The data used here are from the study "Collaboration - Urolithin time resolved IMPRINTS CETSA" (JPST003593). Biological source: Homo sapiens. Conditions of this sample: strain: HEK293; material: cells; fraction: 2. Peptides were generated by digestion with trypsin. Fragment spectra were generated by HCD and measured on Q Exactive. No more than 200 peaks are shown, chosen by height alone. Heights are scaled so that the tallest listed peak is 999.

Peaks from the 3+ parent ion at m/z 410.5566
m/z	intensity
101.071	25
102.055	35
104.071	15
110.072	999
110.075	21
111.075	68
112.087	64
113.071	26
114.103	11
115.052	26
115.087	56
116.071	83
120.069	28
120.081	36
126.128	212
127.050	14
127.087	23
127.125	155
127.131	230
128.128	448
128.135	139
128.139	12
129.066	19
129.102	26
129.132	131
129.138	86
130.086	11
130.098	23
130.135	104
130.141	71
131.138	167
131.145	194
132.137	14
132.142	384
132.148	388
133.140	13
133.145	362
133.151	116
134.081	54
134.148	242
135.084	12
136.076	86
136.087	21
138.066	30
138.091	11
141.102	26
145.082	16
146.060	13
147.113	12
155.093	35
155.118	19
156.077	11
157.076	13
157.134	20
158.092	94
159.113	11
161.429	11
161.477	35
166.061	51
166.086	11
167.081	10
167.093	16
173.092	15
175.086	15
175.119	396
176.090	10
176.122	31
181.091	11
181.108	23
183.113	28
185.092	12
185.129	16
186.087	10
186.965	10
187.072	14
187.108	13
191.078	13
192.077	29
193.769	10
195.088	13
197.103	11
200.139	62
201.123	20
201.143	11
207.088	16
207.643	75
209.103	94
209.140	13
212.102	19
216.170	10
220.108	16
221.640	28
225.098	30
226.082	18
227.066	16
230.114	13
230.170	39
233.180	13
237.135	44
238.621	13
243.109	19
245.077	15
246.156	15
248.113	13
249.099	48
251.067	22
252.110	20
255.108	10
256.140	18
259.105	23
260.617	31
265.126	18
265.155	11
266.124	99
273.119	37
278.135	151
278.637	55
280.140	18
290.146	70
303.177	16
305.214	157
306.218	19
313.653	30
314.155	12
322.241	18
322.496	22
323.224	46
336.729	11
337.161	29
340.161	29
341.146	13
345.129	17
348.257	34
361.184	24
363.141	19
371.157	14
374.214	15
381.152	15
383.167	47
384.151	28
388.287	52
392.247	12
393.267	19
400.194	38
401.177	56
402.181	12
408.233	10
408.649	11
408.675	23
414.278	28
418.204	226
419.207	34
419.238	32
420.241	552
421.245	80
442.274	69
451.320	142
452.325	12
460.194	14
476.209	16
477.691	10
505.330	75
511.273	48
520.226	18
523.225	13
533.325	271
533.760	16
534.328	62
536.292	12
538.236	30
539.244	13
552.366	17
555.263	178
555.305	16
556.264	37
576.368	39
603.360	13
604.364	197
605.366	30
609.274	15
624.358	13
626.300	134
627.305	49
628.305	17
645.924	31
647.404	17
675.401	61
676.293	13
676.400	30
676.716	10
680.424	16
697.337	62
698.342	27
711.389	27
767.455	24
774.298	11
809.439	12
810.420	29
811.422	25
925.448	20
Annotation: 175.12 y1 +R; 290.15 y2 +D; 418.20 y3 +Q; 555.26 y4 +H; 278.14 y4 2+; 626.30 y5 +A; 313.65 y5 2+; 697.34 y6 +A; 810.42 y7 +L; 420.24 b1 +[TMTpro]-D; 533.33 b2 +L; 604.36 b3 +A; 675.40 b4 +A; 158.09 y1-NH3; 273.12 y2-NH3; 400.19 y3-H2O; 401.18 y3-NH3; 538.24 y4-NH3; 609.27 y5-NH3; 392.25 a1; 505.33 a2; 576.37 a3; 647.40 a4; 157.13 internal LA-CO; 181.11 internal AH-CO; 185.13 internal LA; 209.10 internal AH; 266.12 internal HQ; 280.14 internal AAH; 337.16 internal AHQ; 381.15 internal HQD; 101.07 imm(Q); 110.07 imm(H); 112.09 imm(R-NH3); 305.21 whole tag; 126.13 tag reporter; 127.13 tag reporter; 127.13 tag reporter; 128.13 tag reporter; 128.14 tag reporter; 128.14 tag reporter; 129.13 tag reporter; 129.14 tag reporter; 130.14 tag reporter; 130.14 tag reporter; 131.14 tag reporter; 131.15 tag reporter; 132.14 tag reporter; 132.14 tag reporter; 132.15 tag reporter; 133.14 tag reporter; 133.15 tag reporter; 133.15 tag reporter; 134.15 tag reporter; 111.08 imm(H) isotope; 176.12 y1 isotope; 278.64 y4 2+ isotope; 306.22 whole tag isotope; 314.16 y5 2+ isotope; 402.18 y3-NH3 isotope; 419.21 y3 isotope; 421.25 b1 isotope; 534.33 b2 isotope; 539.24 y4-NH3 isotope; 556.26 y4 isotope; 605.37 b3 isotope; 627.31 y5 isotope; 628.31 y5 2nd isotope; 676.40 b4 isotope; 698.34 y6 isotope; 811.42 y7 isotope
Shortlist: {"[TMTpro]-DLAAHQDR": "secure"}
Molecular formula: C45[13C]7H85N15[15N]2O17
Calculated monoisotopic mass: 1228.6485 Da
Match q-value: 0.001
Neutral mass: 1228.648 Da
Order taken from the database: none